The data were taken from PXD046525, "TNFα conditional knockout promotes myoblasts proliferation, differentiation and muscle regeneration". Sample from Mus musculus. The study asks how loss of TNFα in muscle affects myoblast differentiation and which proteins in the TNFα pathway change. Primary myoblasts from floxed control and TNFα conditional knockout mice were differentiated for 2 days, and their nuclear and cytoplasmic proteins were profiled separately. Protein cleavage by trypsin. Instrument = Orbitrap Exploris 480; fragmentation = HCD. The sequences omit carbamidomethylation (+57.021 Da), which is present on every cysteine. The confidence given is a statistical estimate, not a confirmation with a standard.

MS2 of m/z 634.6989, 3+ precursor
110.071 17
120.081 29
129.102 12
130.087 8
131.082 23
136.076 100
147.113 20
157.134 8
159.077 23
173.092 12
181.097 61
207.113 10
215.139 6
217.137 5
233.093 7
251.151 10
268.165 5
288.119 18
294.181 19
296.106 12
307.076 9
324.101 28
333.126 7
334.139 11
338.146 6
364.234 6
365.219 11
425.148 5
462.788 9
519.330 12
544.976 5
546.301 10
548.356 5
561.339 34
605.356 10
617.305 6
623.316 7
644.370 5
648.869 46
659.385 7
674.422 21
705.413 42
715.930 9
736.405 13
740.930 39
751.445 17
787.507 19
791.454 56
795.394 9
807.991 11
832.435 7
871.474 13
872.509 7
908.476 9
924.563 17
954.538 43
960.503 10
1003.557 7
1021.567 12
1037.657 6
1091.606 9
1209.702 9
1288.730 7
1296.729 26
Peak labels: y6 = 644.370 | y9 +PVN = 954.538 | y10 +H = 1091.606 | y10^2+ = 546.301 | y12^2+ +LL = 659.385 | y13^2+ +L = 715.930 | y14^2+ +A = 751.445 | y15^2+ +L = 807.991 | y16^2+ +E = 872.509 | b2 +SA = 159.077 | b3 +E = 288.119 | a2 = 131.082 | immonium H = 110.071
Putative peptide: SAELALLLHPVNPTSALR
Conf.: good
Molecular formula: C85H144N24O25
Precursor error: +0.7 ppm
Source protein: Bridge-like lipid transfer protein family member 3B (Bltp3b, A2RSJ4)
Organism: Mus musculus
Further peaks fit a co-eluting peptide: YCTAISGDLHILPVAFK, 3+, precursor 635.67. Ions: y1 = 147.113 | y2 = 294.181 | b2 = 324.101 | y3 = 365.219 | b3 = 425.148 | y5 = 561.339 | y6 = 674.422 | y7 = 787.507 | y8 = 924.563 | y9 = 1037.657 | y11 = 1209.702 | y12 = 1296.729